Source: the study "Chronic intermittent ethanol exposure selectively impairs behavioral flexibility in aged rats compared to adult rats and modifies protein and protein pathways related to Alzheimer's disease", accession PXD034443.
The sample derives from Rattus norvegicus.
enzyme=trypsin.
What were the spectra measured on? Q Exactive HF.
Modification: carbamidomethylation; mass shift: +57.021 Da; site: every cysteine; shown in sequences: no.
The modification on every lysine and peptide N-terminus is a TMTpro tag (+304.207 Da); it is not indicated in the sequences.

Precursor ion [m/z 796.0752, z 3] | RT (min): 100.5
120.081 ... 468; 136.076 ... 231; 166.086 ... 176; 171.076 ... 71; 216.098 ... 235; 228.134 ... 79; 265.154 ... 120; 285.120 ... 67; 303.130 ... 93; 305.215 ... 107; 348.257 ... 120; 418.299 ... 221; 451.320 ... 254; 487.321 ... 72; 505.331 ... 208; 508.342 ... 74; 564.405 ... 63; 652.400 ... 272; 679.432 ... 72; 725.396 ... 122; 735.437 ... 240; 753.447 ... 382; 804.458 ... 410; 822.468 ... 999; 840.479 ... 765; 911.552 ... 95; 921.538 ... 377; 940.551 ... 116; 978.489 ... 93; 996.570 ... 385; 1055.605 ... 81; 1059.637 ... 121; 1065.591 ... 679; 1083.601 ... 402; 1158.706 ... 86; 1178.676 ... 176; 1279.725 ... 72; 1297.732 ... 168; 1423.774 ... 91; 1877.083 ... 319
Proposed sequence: LSFTSVGSITSGYSQSSQVF (99%)
PTMs: only the fixed ones; Intensity explained: 78%; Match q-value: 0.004; Source protein: Neurofilament light polypeptide (Nefl, P19527); Residues: 401-420; Species: Rattus norvegicus; Observed mass: 2385.204 Da; Cleavage: one end was not made by the enzyme; Residues whose order the peaks leave open: V6-G7, I9-T10, S11-Q18
Peaks accounted for:
  166.09 y1
  265.15 y2
  418.30 b1
  505.33 b2
  652.40 b3
  753.45 b4
  840.48 b5
  996.57 b7
  1083.60 b8
  1297.73 b10
  487.32 b2-H2O
  735.44 b4-H2O
  822.47 b5-H2O
  921.54 b6-H2O
  1065.59 b8-H2O
  1178.68 b9-H2O
  1279.73 b10-H2O
  1423.77 b12-H2O
  1055.61 a8
  216.10 internal SQ
  228.13 internal QV
  285.12 internal SQS-H2O
  303.13 internal SQS
  120.08 immonium F
  136.08 immonium Y
  305.22 cleaved tag